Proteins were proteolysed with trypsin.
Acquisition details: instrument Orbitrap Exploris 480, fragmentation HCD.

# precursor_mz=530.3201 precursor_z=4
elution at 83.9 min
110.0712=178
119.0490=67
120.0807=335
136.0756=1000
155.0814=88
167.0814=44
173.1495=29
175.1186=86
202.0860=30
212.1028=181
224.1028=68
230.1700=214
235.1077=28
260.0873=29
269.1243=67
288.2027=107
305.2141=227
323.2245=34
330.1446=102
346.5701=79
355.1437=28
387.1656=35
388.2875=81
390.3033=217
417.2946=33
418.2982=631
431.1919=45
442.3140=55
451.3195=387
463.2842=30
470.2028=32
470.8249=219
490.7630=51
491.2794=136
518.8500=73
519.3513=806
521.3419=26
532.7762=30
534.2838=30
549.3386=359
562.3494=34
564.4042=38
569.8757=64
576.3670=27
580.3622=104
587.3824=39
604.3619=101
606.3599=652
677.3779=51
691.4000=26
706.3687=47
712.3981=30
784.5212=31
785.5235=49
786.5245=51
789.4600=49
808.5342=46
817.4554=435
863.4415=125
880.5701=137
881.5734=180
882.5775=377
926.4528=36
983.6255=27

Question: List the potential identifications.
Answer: {"[TMTpro]-IMGPNYTPGK[TMTpro]K[TMTpro]": "secure"}

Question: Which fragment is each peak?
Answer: 451.3195: y1, 442.3140: y2++, 470.8249: y3++, 519.3513: y4++, 346.5701: y4+++, 569.8757: y5++, 418.2982: b1, 549.3386: b2, 606.3599: b3, 817.4554: b5, 390.3033: a1, 521.3419: a2, 789.4600: a5, 155.0814: GP internal, 212.1028: PN internal, 269.1243: GPN internal, 587.3824: PGK[TMTpro] internal, 136.0756: imm(Y), 305.2141: whole tag

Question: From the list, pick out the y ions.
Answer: y1, y2, y3, y4 and y5.

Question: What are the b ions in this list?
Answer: b1, b2, b3 and b5.

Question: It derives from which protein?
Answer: Elongation factor 2 (EEF2, P13639), residues 429 to 439.